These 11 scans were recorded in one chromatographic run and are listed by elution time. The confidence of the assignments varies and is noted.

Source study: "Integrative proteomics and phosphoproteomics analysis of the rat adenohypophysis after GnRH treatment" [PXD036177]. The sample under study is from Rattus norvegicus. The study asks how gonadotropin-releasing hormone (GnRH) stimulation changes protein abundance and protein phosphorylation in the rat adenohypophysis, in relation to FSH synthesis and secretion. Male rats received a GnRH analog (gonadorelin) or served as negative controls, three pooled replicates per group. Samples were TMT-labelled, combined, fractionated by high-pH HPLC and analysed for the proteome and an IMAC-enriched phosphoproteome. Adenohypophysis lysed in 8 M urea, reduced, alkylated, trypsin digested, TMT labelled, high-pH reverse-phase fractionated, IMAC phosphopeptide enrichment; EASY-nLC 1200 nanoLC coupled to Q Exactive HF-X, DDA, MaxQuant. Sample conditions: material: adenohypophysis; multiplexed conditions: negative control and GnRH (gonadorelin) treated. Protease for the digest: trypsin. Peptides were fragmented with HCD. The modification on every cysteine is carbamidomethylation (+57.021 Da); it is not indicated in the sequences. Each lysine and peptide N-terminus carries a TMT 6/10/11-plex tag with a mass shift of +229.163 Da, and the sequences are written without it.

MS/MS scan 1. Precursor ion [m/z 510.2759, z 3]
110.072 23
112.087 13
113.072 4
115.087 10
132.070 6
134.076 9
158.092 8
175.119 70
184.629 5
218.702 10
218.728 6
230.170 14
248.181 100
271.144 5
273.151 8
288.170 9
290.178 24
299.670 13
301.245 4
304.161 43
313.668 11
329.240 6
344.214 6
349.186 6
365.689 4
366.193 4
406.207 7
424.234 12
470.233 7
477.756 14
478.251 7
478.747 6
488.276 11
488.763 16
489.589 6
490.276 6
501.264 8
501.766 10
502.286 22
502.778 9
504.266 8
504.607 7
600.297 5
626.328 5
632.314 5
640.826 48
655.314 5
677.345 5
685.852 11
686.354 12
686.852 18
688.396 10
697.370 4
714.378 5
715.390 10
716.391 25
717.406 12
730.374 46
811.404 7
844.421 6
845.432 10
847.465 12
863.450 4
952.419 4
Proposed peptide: VCHANPSERAR isolated at M+3 (leaning, 80%)
Identified fragments: 110.072: imm(H) | 112.087: imm(R-NH3) | 158.092: y1-NH3 | 175.119: y1 | 230.170: whole tag | 301.245: a1 | 313.668: b3^2 | 329.240: b1 | 349.186: b4^2 | 406.207: b5^2 | 626.328: b3 | 632.314: b9-NH3^2 | 640.826: b9^2 | 697.370: b4 | 715.390: y6 | 716.391: y6 13C | 811.404: b5

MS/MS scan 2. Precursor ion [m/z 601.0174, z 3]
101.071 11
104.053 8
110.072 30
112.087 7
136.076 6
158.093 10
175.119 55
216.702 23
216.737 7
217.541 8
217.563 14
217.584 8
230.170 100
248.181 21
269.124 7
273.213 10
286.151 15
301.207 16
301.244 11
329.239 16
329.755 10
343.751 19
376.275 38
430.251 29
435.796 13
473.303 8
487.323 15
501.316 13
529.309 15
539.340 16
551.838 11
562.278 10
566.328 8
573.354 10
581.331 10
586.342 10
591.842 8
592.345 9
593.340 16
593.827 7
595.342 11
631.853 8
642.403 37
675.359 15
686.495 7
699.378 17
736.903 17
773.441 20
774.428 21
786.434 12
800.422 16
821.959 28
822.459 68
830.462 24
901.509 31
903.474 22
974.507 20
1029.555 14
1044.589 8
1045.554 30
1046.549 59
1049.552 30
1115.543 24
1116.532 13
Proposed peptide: VKPSMTCYK (confident, 99%)
Formula: C72[13C]12H140N15[15N]3O20S2 | Matched intensity: 29% | Residues whose order the peaks leave open: P3-S4
Identified fragments: 104.053: imm(M) | 136.076: imm(Y) | 230.170: whole tag | 301.244: a1 | 329.239: b1 | 343.751: b2^2 | 376.275: y1 | 435.796: b4^2 | 501.316: b5^2 | 539.340: y2 | 551.838: b6^2 | 595.342: precursor-NH3^3 | 631.853: b7^2 | 686.495: b2 | 699.378: y3 | 736.903: y8^2 | 800.422: y4 | 1115.543: y7

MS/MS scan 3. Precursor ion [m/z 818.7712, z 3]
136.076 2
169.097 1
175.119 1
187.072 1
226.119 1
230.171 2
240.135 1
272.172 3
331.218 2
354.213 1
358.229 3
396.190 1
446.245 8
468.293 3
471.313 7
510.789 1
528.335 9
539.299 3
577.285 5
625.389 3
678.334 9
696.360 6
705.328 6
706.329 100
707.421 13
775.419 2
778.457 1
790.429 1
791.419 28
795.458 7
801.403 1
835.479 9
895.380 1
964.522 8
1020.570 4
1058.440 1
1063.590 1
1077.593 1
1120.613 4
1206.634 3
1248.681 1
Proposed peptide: GAIGPP(ox)GPQGEQGVEGAPAAPVPR (leaning, 75%)
Identified fragments: 175.119: y1 | 226.119: int GAP | 230.171: whole tag | 240.135: int APA | 272.172: y2 | 354.213: y7^2 | 358.229: b2 | 396.190: int P(ox)GPQ | 468.293: y4 | 471.313: b3 | 528.335: b4 | 625.389: b5 | 707.421: y7 | 778.457: y8 | 795.458: b7 | 835.479: y9 | 964.522: y10 | 1020.570: b9 | 1063.590: y11 | 1077.593: b10 | 1120.613: y12 | 1206.634: b11 | 1248.681: y13

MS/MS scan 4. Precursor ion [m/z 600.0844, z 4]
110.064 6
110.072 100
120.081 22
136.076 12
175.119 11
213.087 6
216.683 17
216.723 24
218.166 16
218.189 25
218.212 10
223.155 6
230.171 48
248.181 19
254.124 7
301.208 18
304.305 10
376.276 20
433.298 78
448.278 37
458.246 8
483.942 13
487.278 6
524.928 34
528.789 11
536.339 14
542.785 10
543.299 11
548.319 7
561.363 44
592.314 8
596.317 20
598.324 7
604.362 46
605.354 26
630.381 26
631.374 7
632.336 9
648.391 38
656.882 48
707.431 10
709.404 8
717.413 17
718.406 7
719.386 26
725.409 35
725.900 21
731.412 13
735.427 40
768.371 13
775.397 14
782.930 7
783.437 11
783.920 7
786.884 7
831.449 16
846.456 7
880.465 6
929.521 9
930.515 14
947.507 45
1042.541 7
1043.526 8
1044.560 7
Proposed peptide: AFLSSPDHLNRPINGN(deam)GK isolated at M+1 (tentative, 50%); else AFLSSPDHLNRPIN(deam)GNGK isolated at M+1 (tentative, 40%)
Identified fragments for the leading candidate: 110.072: imm(H) | 120.081: imm(F) | 213.087: int PD | 230.171: whole tag | 301.208: b1 | 376.276: y1 | 433.298: y2 | 448.278: b2 | 483.942: y11^3 | 542.785: b8^2 | 548.319: y3 | 561.363: b3 | 605.354: y4 | 630.381: b4-H2O | 648.391: b4 | 656.882: y10^2 | 707.431: a5 | 717.413: b5-H2O | 719.386: y5 | 725.409: y11^2 | 735.427: b5 | 782.930: b12^2 | 783.437: b12^2 13C | 831.449: y13^2 | 929.521: y7 | 947.507: b7

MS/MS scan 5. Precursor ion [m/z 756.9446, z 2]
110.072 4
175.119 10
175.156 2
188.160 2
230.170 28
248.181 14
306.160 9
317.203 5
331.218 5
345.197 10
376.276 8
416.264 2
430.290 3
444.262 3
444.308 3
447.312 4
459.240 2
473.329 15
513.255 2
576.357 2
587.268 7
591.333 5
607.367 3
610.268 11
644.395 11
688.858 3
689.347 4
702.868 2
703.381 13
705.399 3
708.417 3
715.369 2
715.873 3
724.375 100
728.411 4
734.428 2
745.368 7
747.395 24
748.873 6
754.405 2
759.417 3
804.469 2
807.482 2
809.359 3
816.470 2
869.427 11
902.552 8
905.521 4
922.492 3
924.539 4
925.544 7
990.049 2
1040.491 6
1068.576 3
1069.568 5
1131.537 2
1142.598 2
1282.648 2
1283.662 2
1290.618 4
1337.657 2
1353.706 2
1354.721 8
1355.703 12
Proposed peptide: TIYTVEEAK isolated at M+1 (fairly confident, 90%)
Formula: C63[13C]8H116N12[15N]2O21 | Matched intensity: 18% | Residues whose order the peaks leave open: none
Identified fragments: 230.170: whole tag | 331.218: b1 | 376.276: y1 | 430.290: y2-NH3 | 444.262: y6-H2O^2 | 444.308: b2 | 447.312: y2 | 576.357: y3 | 591.333: y8^2 | 607.367: b3 | 705.399: y4 | 708.417: b4 | 804.469: y5 | 807.482: b5 | 905.521: y6 | 1068.576: y7

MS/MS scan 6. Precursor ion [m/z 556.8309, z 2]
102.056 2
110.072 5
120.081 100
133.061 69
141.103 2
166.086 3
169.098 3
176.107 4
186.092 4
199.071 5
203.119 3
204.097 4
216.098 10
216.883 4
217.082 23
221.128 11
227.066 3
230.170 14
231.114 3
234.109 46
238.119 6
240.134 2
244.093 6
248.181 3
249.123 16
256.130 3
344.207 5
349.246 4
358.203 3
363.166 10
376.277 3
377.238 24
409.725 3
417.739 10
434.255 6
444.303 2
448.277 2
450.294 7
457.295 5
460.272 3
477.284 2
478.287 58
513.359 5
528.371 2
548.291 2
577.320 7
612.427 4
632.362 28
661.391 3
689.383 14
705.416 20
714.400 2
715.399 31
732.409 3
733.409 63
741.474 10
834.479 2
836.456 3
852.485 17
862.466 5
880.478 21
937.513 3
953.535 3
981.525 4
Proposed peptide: GLLVEPAAN (tentative, 45%)
Identified fragments: 102.056: imm(E) | 133.061: y1 | 204.097: y2 | 230.170: whole tag | 513.359: b3 | 612.427: b4 | 741.474: b5

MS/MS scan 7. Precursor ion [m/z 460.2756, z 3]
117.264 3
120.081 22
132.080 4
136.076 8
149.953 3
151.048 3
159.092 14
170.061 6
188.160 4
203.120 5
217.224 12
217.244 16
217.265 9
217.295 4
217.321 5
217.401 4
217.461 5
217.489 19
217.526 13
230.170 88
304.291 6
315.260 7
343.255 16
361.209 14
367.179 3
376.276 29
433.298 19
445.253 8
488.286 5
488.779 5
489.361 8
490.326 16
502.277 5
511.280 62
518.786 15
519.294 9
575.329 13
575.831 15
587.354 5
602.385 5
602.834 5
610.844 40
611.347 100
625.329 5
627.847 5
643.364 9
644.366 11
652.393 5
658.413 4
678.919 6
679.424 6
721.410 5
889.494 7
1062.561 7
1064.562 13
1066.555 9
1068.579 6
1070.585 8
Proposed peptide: LFPAPPEK and a sodium ion in place of a proton (+21.982 Da), position not fixed by the fragments (fairly confident, 90%)
Identified fragments: 120.081: imm(F) | 230.170: whole tag | 315.260: a1 | 343.255: b1 | 361.209: y4^2 | 376.276: y1 | 445.253: y6^2 | 490.326: b2 | 518.786: y7^2 | 658.413: b4 | 721.410: y4 | 889.494: y6

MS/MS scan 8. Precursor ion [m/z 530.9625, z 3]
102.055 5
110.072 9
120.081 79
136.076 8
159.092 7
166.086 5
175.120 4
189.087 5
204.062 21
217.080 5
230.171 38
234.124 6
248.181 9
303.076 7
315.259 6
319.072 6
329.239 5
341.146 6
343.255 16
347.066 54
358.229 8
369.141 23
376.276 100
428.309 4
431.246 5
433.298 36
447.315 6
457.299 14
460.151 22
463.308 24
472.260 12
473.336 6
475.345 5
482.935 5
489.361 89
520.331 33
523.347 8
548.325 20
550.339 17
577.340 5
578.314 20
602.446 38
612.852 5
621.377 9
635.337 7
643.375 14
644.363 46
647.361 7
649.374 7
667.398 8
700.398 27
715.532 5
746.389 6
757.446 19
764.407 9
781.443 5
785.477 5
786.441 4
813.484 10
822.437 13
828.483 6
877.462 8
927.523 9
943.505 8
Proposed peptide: NSFPFFASSK isolated at M+1 (confident, 99%)
Formula: C70[13C]8H114N14[15N]2O19 | Matched intensity: 29% | Residues whose order the peaks leave open: N1-S2, P4-F5
Identified fragments: 120.081: imm(F) | 230.171: whole tag | 376.276: y1 | 431.246: b2 | 463.308: y2 | 550.339: y3 | 578.314: b3 | 621.377: y4 | 822.437: b5

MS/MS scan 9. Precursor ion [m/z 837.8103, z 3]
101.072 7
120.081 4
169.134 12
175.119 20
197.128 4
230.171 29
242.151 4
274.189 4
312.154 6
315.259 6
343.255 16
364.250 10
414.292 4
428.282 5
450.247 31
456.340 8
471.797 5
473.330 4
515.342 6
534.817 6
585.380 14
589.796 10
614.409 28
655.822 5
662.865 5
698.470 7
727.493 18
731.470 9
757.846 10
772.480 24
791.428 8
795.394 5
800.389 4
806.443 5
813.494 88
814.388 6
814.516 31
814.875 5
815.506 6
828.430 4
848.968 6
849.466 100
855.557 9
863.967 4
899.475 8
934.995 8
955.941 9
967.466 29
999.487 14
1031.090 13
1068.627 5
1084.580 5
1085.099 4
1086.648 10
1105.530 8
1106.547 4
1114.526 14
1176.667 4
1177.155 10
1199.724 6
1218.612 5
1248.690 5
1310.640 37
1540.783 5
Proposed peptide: LLEIDPYLKPYAADFQR isolated at M+1 (confident, 99%)
Formula: C113[13C]8H186N24[15N]2O31 | Matched intensity: 52% | Residues whose order the peaks leave open: P6-L8, P10-D14, F15-Q16
Identified fragments: 101.072: imm(Q) | 120.081: imm(F) | 175.119: y1 | 230.171: whole tag | 315.259: a1 | 343.255: b1 | 450.247: y3 | 456.340: b2 | 585.380: b3 | 662.865: y9^2 | 698.470: b4 | 731.470: int PYLK | 772.480: b9^2 | 813.494: b5 | 849.466: y12^2 | 967.466: y8 | 1031.090: b14^2 | 1084.580: y16^2

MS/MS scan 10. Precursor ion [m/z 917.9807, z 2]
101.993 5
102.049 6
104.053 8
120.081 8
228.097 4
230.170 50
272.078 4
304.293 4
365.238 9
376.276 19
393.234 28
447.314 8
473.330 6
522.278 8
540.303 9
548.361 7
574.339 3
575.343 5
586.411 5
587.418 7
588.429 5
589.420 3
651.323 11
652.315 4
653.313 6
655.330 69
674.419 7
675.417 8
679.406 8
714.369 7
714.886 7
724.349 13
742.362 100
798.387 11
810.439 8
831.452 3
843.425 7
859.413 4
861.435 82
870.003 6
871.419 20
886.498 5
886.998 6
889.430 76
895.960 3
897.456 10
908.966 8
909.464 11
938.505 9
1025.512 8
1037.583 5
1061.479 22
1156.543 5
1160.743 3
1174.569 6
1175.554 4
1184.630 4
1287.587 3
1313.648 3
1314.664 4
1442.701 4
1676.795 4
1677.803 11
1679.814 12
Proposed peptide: YEEFVQMMTAK (confident, 99%)
Formula: C77[13C]8H133N15[15N]2O23S2 | Matched intensity: 31% | Residues whose order the peaks leave open: none
Identified fragments: 104.053: imm(M) | 120.081: imm(F) | 230.170: whole tag | 365.238: a1 | 376.276: y1 | 393.234: b1 | 447.314: y2 | 522.278: b2 | 548.361: y3 | 651.323: b3 | 679.406: y4 | 798.387: b4 | 810.439: y5 | 897.456: b5 | 908.966: precursor-H2O^2 | 909.464: precursor-NH3^2 | 938.505: y6 | 1025.512: b6 | 1037.583: y7 | 1156.543: b7 | 1184.630: y8 | 1287.587: b8 | 1442.701: y10

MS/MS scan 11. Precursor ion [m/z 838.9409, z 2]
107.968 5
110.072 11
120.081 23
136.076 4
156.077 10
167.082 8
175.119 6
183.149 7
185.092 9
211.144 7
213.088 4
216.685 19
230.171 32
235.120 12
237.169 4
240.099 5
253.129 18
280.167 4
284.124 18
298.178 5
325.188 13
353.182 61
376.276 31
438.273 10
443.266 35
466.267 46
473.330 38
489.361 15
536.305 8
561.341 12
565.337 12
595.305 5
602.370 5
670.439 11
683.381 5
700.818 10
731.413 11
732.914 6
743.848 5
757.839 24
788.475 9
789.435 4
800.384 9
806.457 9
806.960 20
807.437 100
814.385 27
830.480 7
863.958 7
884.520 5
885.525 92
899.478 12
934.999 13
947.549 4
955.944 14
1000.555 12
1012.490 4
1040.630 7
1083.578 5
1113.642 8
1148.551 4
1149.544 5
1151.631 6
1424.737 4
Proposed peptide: FIQESIFGLCPH (doubtful, 35%)
Identified fragments: 110.072: imm(H) | 120.081: imm(F) | 156.077: y1 | 230.171: whole tag | 235.120: y2-H2O | 253.129: y2 | 947.549: b6 | 1151.631: b8 | 1424.737: b10